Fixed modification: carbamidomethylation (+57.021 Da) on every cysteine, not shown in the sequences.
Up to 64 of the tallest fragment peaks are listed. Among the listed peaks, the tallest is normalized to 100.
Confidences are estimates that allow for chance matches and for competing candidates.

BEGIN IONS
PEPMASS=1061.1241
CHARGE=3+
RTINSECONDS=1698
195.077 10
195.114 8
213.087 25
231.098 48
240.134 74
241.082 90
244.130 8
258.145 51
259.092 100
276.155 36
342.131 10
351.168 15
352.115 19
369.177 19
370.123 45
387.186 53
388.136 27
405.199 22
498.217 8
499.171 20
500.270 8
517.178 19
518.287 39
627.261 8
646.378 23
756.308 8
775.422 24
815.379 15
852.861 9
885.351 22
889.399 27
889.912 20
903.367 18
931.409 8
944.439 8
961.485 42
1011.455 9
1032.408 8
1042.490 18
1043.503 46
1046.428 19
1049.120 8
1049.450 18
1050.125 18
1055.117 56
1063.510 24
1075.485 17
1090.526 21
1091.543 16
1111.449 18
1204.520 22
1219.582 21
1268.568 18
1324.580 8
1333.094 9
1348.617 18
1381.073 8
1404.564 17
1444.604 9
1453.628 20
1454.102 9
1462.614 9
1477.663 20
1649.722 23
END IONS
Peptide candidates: {"EEEEEKEEEKDKGDEEEEGEEKLEEK": "high, 99%"}
PTMs: none
Molecular formula: C128H201N31O63
Calculated mass: 3180.3477 Da
Precursor error: +0.9 ppm
Bonds covered: 19 of 25
Observed mass: 3180.350 Da
Stretches of unproven order: E9-D11, G13-D14, G19-E20, E25-K26
Annotation:
276.16 y2
405.20 y3
518.29 y4
646.38 y5
775.42 y6
961.49 y8
1090.53 y9
1219.58 y10
1348.62 y11
1477.66 y12
1649.72 y14
889.40 y15^2+
1075.49 y18^2+
1204.52 y20^2+
1268.57 y21^2+
1333.09 y22^2+
259.09 b2
388.14 b3
517.18 b4
903.37 b7
1032.41 b8
1404.56 b11
852.86 b14^2+
1046.43 b17^2+
1453.63 b24^2+
258.15 y2-H2O
387.19 y3-H2O
500.27 y4-H2O
1324.58 y22-NH3^2+
241.08 b2-H2O
370.12 b3-H2O
499.17 b4-H2O
756.31 b6-H2O
885.35 b7-H2O
1444.60 b24-H2O^2+
231.10 a2
1055.12 precursor-H2O^3+
244.13 KD internal

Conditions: Sample source (organism): Homo sapiens. Recorded for this sample: strain: HEK-293; material: cells; method: Q Exactive shotgun LC-MS/MS. Proteins were cut into peptides with trypsin. The technique used to fragment the peptides was HCD.